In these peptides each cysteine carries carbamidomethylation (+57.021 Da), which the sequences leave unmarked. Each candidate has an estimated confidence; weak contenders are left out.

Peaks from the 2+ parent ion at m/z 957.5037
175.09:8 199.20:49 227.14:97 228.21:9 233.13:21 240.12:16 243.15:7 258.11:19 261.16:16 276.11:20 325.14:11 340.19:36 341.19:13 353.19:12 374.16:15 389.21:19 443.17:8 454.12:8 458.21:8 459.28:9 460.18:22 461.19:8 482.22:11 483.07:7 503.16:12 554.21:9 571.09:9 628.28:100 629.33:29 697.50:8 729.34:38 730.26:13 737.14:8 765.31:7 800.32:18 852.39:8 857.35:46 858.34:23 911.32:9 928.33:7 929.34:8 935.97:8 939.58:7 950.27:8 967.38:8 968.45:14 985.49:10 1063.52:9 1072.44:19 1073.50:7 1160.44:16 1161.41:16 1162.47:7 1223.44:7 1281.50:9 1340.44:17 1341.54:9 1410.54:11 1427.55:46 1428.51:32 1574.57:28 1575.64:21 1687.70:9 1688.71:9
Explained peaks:
mz,ion
199.20,a2
227.14,b2
258.11,y2-H2O
276.11,y2
340.19,b3
389.21,y3
443.17,y4-NH3
459.28,a4
460.18,y4
461.19,y4 M+1
628.28,y6
629.33,y6 M+1
729.34,y7
730.26,y7 M+1
800.32,y8
857.35,y9
858.34,y9 M+1
911.32,b9-H2O
929.34,b9
967.38,y10-H2O
968.45,y10-NH3
985.49,y10
1072.44,y11
1073.50,y11 M+1
1340.44,y14
1341.54,y14 M+1
1410.54,y15-NH3
1427.55,y15
1428.51,y15 M+1
1574.57,y16
1575.64,y16 M+1
1687.70,y17
1688.71,y17 M+1
Possible sequences: {"LLLFSD[Dehydrated]GNSQGATPAAIEK": "medium, 80%", "LLLFS[Dehydrated]DGNSQGATPAAIEK": "very low, 10%"}
Source protein: Collagen alpha-1(VI) chain (COL6A1, P12109)
Protein positions: 939-957
Protein's organism: Homo sapiens
Precursor neutral mass: 1912.993 Da

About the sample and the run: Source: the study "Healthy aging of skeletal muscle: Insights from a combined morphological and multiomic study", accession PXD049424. Organism: Homo sapiens. Experimental condition: material: skeletal muscle biopsy; clinical group: healthy (no neuromuscular disorder); extract: whole tissue protein lysate, tryptic digest. Cleavage enzyme: trypsin. Spectra were recorded on Orbitrap Fusion Lumos using HCD fragmentation. The fragment scans are low resolution (about ±0.5 m/z).